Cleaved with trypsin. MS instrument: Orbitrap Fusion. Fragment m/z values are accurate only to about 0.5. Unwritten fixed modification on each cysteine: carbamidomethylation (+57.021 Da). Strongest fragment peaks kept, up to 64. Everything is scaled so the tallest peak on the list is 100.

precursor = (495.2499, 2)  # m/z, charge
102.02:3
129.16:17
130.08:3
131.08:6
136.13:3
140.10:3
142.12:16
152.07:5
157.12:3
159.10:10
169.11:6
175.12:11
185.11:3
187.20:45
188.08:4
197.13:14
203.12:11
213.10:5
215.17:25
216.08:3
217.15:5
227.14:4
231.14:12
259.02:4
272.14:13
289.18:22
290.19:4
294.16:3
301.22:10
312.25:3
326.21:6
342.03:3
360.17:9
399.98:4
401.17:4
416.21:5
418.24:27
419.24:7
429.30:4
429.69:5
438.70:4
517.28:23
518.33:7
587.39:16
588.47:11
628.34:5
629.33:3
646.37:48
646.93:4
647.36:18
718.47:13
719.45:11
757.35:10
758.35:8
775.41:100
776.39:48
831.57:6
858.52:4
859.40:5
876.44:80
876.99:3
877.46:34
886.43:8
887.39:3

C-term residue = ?
Residue: arginine (R).

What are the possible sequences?
ITEEVENR - 99%

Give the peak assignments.
175.12	y1
289.18	y2
418.24	y3
517.28	y4
646.37	y5
775.41	y6
876.44	y7
438.70	y7^2
215.17	b2
157.12	y1-18
272.14	y2-17
401.17	y3-17
628.34	y5-18
757.35	y6-18
858.52	y7-18
859.40	y7-17
197.13	b2-18
326.21	b3-18
187.20	a2
419.24	y3 isotope
518.33	y4 isotope
776.39	y6 isotope

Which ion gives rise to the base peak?
The m/z 775.41 peak is y6, meaning the last 6 residues (EEVENR), charge 1+.

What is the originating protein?
Regulatory protein ArsR (Nmar_1628, A9A646), residues 178 to 185.